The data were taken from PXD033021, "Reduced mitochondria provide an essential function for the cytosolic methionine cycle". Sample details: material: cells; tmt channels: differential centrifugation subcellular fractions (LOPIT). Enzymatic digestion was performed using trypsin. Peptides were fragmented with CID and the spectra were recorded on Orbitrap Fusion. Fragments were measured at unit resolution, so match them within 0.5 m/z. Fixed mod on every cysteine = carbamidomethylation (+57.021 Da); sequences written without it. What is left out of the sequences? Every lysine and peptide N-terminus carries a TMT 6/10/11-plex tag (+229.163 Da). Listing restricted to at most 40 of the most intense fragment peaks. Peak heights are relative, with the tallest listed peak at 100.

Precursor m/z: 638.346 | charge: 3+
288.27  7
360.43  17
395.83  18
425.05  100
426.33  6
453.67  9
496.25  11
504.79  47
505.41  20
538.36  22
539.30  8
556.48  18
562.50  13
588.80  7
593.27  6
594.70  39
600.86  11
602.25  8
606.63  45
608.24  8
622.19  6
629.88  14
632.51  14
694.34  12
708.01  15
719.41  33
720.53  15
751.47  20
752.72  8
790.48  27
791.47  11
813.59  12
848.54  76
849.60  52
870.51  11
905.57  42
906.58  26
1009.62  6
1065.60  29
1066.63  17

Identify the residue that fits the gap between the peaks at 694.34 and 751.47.
The gap comes to 57.13. The residue that fits is glycine (G), residue mass 57.02.

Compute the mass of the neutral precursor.
It comes to 1912.016 Da, via (m/z − 1.00728) × 3.

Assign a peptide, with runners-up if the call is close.
FGTALADCPGGVIHLR (almost certain)

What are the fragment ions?
288.27 = y2 | 360.43 = b5 2+ | 395.83 = b6 2+ | 425.05 = y8 2+ | 504.79 = y9 2+ | 538.36 = y4 | 539.30 = y4 isotope | 562.50 = y10 2+ | 588.80 = y11-H2O 2+ | 629.88 = b11-H2O 2+ | 632.51 = precursor-H2O 3+ | 694.34 = y6 | 719.41 = b5 | 720.53 = b5 isotope | 751.47 = y7 | 790.48 = b6 | 791.47 = b6 isotope | 813.59 = b14 2+ | 848.54 = y8 | 849.60 = y8 isotope | 905.57 = b7 | 906.58 = b7 isotope | 1065.60 = b8 | 1066.63 = b8 isotope